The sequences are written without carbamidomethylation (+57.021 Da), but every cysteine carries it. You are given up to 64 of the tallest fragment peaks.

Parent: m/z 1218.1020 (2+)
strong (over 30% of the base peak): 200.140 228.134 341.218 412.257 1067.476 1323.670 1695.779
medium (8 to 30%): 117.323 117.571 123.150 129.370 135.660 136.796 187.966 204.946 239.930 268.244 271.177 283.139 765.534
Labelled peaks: 1067.476 (y(9)); 1695.779 (y(15)); 228.134 (b(2) +NL); 341.218 (b(3) +I); 412.257 (b(4) +A); 200.140 (a(2))
First choice: NLIAVGATPLAMTDCLNYGSPEK
Match confidence: 0.60
Observed mass: 2434.189 Da

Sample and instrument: The sample comes from Staphylococcus aureus. For digestion, trypsin was used. Measured on Orbitrap Fusion Lumos.